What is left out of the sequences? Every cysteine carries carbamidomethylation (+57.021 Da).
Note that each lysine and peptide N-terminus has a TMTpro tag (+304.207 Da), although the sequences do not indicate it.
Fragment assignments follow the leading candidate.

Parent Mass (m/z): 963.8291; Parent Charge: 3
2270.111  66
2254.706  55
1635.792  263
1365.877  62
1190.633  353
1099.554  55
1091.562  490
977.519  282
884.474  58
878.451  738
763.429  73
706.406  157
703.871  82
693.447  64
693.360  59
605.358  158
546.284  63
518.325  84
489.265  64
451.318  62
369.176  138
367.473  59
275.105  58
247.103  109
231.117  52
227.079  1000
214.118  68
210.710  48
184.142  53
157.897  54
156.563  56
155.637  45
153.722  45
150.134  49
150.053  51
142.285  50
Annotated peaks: y2 +NN at 247.103, b2 +NV at 518.325, b3 +S at 605.358, b4 +T at 706.406, b5 +G at 763.429, b6 +D at 878.451, b7 +V at 977.519, b8 +N at 1091.562, b9 +V at 1190.633, b13 at 1635.792, int. VN at 214.118, int. PGVD at 369.176
Potential peptides:
- NVSTGDVNVEMNAAPGVDLTQLLNN, 0.90
Modifications: only the fixed ones
Elemental formula: C115[13C]7H202N32[15N]2O44S
Error: +5.0 ppm
Matched intensity: 56%
Bonds covered: 10 of 24
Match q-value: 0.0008
Cleavage: one end was not made by the enzyme
Order taken from the database: N1-V2, E10-A13, A14-L23

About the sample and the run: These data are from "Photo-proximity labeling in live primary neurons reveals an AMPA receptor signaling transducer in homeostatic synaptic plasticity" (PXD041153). Source organism: Rattus norvegicus. Experimental condition: material: primary neurons. The digesting enzyme was trypsin. Which instrument? Orbitrap Exploris 480. Peaks come from MaxQuant's processed lists, in which most multiply charged fragments are given as 1+.